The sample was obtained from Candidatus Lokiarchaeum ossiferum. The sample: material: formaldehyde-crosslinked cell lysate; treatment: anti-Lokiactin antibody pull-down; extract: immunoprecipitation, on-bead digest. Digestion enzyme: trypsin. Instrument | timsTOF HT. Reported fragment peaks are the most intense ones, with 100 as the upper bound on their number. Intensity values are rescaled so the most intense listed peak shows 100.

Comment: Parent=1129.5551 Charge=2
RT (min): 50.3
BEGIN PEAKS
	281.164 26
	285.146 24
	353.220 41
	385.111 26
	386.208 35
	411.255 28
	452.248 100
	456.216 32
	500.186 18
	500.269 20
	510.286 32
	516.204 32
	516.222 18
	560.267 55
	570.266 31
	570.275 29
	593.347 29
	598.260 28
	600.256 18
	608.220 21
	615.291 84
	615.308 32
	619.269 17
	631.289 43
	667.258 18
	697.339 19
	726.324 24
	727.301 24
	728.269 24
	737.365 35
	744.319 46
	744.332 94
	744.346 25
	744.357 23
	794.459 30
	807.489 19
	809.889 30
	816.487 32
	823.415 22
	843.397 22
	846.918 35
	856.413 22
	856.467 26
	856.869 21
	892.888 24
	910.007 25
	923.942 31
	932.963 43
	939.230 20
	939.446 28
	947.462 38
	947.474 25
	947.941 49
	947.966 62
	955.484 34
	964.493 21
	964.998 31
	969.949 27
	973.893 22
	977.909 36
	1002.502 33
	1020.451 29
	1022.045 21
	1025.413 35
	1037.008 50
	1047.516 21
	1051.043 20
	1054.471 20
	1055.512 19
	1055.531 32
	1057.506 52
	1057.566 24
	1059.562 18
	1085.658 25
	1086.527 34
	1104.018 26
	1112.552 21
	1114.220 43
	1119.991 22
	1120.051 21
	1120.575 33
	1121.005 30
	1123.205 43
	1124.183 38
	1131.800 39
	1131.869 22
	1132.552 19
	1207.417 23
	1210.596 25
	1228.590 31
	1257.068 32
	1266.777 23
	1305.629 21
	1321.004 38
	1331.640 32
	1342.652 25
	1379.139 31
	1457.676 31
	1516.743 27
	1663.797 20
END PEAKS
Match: NAAMQVEPLGNSATWHVFGTK
Estimated probability: 90%
Lower-ranked matches: -
PTMs: none
Precursor mass error: +0.3 ppm
Cleavages seen: 5 of 20
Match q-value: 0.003
From protein: Transcription regulator TrmB N-terminal domain-containing protein (NEF87_001274, A0ABY6HQY6)
Residues: 900-920
Protein's organism: Candidatus Lokiarchaeum
Precursor neutral mass: 2257.096 Da
Stretches of unproven order: N1-A2, A3-Q5, P8-V17, F18-K21
Assignments: y4 = 452.25, y19^2+ = 1037.01, b5 = 516.22, b6 = 615.29, b7 = 744.33, y11-18^2+ = 615.31, b6-17 = 598.26, b7-18 = 726.32, b7-17 = 727.30